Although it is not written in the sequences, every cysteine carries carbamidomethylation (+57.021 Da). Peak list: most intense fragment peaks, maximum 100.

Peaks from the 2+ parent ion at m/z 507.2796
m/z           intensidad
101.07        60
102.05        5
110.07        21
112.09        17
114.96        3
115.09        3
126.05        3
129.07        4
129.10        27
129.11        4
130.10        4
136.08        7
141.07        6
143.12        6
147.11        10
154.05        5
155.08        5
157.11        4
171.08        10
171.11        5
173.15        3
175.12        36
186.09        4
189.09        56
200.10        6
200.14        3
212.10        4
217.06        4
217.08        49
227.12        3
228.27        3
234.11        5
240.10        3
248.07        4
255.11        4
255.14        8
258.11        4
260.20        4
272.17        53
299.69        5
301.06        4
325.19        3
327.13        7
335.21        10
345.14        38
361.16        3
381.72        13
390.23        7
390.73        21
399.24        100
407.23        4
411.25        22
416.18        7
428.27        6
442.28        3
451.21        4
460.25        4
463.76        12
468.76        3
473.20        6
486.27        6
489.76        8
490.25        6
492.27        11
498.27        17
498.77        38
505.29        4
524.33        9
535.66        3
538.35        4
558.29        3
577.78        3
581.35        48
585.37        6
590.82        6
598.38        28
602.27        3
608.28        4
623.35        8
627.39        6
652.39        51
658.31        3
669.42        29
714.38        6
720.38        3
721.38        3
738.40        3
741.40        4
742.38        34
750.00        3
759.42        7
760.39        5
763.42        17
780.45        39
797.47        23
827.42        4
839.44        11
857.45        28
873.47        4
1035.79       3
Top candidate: SEQAGIRPR
Probability correct: 0.99
Monoisotopic mass: 1012.5414 Da
Precursor mass error: +3.2 ppm
Bonds covered: 8 of 8
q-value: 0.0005
Residues the ladder does not order: none
Fragment annotation:
| m/z | ion |
|---|---|
| 175.12 | y1 |
| 272.17 | y2 |
| 428.27 | y3 |
| 598.38 | y5 |
| 299.69 | y5^2 |
| 669.42 | y6 |
| 335.21 | y6^2 |
| 797.47 | y7 |
| 399.24 | y7^2 |
| 463.76 | y8^2 |
| 217.08 | b2 |
| 345.14 | b3 |
| 416.18 | b4 |
| 473.20 | b5 |
| 742.38 | b7 |
| 839.44 | b8 |
| 157.11 | y1-H2O |
| 255.14 | y2-NH3 |
| 411.25 | y3-NH3 |
| 524.33 | y4-NH3 |
| 581.35 | y5-NH3 |
| 652.39 | y6-NH3 |
| 780.45 | y7-NH3 |
| 390.73 | y7-NH3^2 |
| 327.13 | b3-H2O |
| 189.09 | a2 |
| 498.27 | precursor-H2O^2 |
| 498.77 | precursor-NH3^2 |
| 129.07 | int AG |
| 143.12 | int GI-CO |
| 171.11 | int GI |
| 200.10 | int QA |
| 240.10 | int EQ-H2O |
| 258.11 | int EQ |
| 101.07 | immonium Q |
| 102.05 | immonium E |
| 112.09 | immonium R-NH3 |
| 129.11 | immonium R |

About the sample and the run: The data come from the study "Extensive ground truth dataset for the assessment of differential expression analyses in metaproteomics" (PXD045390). Protease used: trypsin. The fragmentation method was HCD, and the measurements were made on Orbitrap Exploris 480.